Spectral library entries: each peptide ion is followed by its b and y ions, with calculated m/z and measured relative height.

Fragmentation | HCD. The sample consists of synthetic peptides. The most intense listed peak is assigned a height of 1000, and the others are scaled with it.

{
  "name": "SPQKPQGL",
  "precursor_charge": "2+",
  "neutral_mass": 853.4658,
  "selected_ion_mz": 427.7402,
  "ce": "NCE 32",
  "mass_to_charge": [132.102, 185.092, 189.123, 313.151, 317.182, 384.224, 414.235, 441.246, 542.330, 666.357, 670.388, 723.378, 767.441],
  "I": [160, 190, 220, 50, 40, 1000, 770, 50, 390, 50, 290, 30, 50],
  "label": ["y1", "b2", "y2", "b3", "y3", "y7++", "y4", "b4", "y5", "b6", "y6", "b7", "y7"]
}

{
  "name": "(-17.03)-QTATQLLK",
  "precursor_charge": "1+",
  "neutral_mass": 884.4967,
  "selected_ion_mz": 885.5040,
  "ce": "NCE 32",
  "mass_to_charge": [147.113, 260.197, 373.281, 385.172, 501.340, 513.230, 602.387, 626.314, 739.398],
  "I": [70, 130, 230, 310, 70, 990, 90, 1000, 130],
  "label": ["y1", "y2", "y3", "b4", "y4", "b5", "y5", "b6", "b7"]
}

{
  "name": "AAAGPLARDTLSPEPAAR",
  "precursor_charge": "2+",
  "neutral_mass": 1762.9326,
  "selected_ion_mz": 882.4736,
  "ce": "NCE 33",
  "mass_to_charge": [175.119, 414.246, 640.341, 727.373, 823.442, 941.505, 1056.532, 1124.606, 1350.701],
  "I": [400, 1000, 200, 200, 200, 300, 100, 200, 600],
  "label": ["y1", "y4", "y6", "y7", "b9", "y9", "y10", "b12", "b14"]
}

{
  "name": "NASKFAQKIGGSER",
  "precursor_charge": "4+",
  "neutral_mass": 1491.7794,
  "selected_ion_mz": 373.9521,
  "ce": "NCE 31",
  "mass_to_charge": [175.119, 186.087, 196.100, 304.162, 309.664, 310.164, 364.865, 368.205, 373.711, 391.194, 407.563, 436.574, 437.741, 438.240, 440.230, 448.215, 460.253, 473.259, 505.237, 546.793, 610.841, 618.321, 619.320, 654.357, 746.416, 874.474, 945.511],
  "I": [420, 30, 60, 190, 20, 20, 20, 30, 270, 140, 80, 100, 60, 50, 20, 160, 30, 160, 1000, 300, 30, 430, 140, 20, 140, 30, 20],
  "label": ["y1", "b2", "y3++", "y2", "y6++", "b6++", "y10+++", "b11+++", "y7++", "y3", "y11+++", "y12+++", "y8++", "b8++", "b13+++", "y4", "y13+++", "y9++", "y5", "y10++", "y11++", "y6", "b6", "y12++", "y7", "y8", "y9"]
}